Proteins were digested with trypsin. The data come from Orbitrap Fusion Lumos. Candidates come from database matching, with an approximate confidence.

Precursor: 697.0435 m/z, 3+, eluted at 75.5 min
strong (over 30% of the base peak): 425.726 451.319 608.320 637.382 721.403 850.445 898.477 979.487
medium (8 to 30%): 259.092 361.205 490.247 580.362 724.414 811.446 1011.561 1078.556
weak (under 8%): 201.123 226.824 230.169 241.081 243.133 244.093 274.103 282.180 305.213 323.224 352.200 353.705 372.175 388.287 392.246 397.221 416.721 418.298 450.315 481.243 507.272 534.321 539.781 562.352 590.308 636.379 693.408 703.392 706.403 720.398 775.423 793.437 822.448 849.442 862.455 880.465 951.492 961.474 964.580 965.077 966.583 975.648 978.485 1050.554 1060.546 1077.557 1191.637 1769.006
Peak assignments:
451.319	y1
580.362	y2
637.382	y3
724.414	y4
811.446	y5
898.477	y6
1011.561	y7
849.442	y13^2
392.246	b1
507.272	b2
608.320	b3
721.403	b4
850.445	b5
979.487	b6
1078.556	b7
1191.637	b8
562.352	y2-H2O
706.403	y4-H2O
353.705	y4-H2O^2
793.437	y5-H2O
397.221	y5-H2O^2
880.465	y6-H2O
590.308	b3-H2O
703.392	b4-H2O
961.474	b6-H2O
1060.546	b7-H2O
693.408	a4
822.448	a5
951.492	a6
1050.554	a7
201.123	internal LS
241.081	internal EE-H2O
243.133	internal LE
259.092	internal EE
274.103	internal SGE
372.175	internal LEE
305.213	tag ion
Sequences that fit:
  [+304.2071]-SDTLEEVLSSSGEK[+304.2071] 99%
Modified residues: a TMTpro tag on the N-terminus and a TMTpro tag on K14; Formula: C76[13C]14H151N17[15N]4O34; Calculated monoisotopic mass: 2088.1083 Da; Cleavages seen: 13 of 13; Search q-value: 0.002; Cleavage: one end was not made by the enzyme; Stretches of unproven order: none